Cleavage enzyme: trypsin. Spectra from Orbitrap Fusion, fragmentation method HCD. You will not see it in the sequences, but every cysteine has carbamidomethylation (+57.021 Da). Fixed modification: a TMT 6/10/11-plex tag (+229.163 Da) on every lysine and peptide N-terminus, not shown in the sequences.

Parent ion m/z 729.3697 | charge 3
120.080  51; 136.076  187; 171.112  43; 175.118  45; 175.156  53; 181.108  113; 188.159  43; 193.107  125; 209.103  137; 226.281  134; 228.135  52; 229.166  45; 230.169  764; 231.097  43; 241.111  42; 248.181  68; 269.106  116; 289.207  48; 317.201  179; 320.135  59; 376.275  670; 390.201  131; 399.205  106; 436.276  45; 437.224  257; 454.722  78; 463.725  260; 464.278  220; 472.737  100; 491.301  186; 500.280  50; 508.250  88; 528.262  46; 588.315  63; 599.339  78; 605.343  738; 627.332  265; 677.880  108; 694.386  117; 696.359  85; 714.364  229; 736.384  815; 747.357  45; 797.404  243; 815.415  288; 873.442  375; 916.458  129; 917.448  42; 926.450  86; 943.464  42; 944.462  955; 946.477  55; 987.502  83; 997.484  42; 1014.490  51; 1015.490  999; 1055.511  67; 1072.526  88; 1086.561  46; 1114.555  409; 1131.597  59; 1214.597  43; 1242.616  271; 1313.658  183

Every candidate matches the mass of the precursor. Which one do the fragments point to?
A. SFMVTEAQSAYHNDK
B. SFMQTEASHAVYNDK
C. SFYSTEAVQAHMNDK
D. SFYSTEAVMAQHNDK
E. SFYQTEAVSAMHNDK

Choice C (SFYSTEAVQAHMNDK).

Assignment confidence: high, 99%
Fragment assignments: 120.080 (imm(F)) | 136.076 (imm(Y)) | 171.112 (internal AV) | 181.108 (internal AH-CO) | 209.103 (internal AH) | 228.135 (internal VQ) | 230.169 (tag ion) | 231.097 (internal TE) | 241.111 (internal HM-CO) | 269.106 (internal HM) | 289.207 (a1) | 317.201 (b1) | 376.275 (y1) | 436.276 (a2) | 437.224 (y5++) | 491.301 (y2) | 528.262 (y7-NH3++) | 588.315 (y3-NH3) | 599.339 (a3) | 605.343 (y3) | 627.332 (b3) | 696.359 (b4-H2O) | 714.364 (b4) | 736.384 (y4) | 797.404 (b5-H2O) | 815.415 (b5) | 873.442 (y5) | 926.450 (b6-H2O) | 987.502 (a7) | 997.484 (b7-H2O) | 1015.490 (b7) | 1055.511 (y7-NH3) | 1086.561 (a8) | 1114.555 (b8) | 1242.616 (b9) | 1313.658 (b10)